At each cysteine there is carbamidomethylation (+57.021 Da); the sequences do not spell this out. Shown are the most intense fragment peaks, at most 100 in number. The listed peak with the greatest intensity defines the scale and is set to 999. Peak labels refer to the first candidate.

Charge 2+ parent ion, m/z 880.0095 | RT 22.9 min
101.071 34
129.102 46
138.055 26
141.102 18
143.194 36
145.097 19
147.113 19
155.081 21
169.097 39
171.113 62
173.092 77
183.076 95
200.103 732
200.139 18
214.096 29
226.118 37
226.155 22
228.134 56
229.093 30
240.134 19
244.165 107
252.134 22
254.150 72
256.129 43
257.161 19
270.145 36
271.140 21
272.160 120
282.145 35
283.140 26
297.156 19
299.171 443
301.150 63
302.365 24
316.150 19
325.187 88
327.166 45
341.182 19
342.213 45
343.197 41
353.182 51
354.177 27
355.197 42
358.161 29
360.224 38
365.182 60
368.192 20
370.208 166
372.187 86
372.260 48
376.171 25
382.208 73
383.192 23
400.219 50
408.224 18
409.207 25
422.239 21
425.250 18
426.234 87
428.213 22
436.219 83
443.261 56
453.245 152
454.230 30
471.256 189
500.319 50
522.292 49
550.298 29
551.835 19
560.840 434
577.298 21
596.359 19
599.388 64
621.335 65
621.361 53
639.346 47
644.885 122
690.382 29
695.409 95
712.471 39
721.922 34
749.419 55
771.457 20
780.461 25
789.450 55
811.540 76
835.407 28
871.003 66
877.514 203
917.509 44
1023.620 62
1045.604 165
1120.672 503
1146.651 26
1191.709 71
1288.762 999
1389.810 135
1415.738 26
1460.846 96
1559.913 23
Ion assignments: y12 1288.76, b2 200.10, y10 1120.67, b3 299.17, y10^2 560.84, b5 471.26, b4 370.21, b5-H2O 453.25, y13 1389.81, y12^2 644.89, internal VAT 272.16, y2 244.17, y14 1460.85, y13^2 695.41, b2-NH3 183.08, internal AT 173.09, y7 811.54, internal VAT-H2O 254.15, y11 1191.71, precursor-H2O^2 871.00, b7-H2O 621.34, y5 599.39, y9 1023.62, internal VA 171.11, a5 443.26, internal QV 228.13, b15-H2O^2 749.42, internal PPDVIV 621.36, b4-NH3 353.18, y4 500.32, internal QVAT 400.22, internal PPDVI 522.29, y3 372.26, b7 639.35, y1-H2O 129.10, a4 342.21, internal PA 169.10, y6 712.47, internal ATP 270.15, b3-NH3 282.15, imm Q 101.07, y14-H2O^2 721.92, b5-NH3 454.23, b6-H2O 550.30, y15^2 780.46, internal PPDV 409.21, y15 1559.91, y2-H2O 226.16, internal ATP-H2O 252.13, internal AT-H2O 155.08, internal PAPPDV 577.30, y15-H2O^2 771.46, internal QK 257.16, y10-H2O^2 551.84, internal ATPA 341.18, y11^2 596.36, internal AT-CO 145.10, y1 147.11, internal QV-CO 200.14, internal PA-CO 141.10
What it could be:
1. AQVATPAPPDVIVQKPK, high
Calculated mass: 1758.0040 Da
Precursor mass error: +0.3 ppm
Explained intensity: 77%
Bonds covered: 14 of 16
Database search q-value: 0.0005
Source protein: Efflux RND transporter periplasmic adaptor subunit (lmxE, Q8RNR1)
Organism: Legionella pneumophila
Observed mass: 1758.004 Da
Residues the ladder does not order: A1-Q2, P9-D10

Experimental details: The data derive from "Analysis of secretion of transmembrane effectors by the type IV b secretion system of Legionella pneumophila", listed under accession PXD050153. The sample under study is from Legionella pneumophila. Peptides were generated by digestion with trypsin. Mass spectrometer Q Exactive, fragmentation HCD.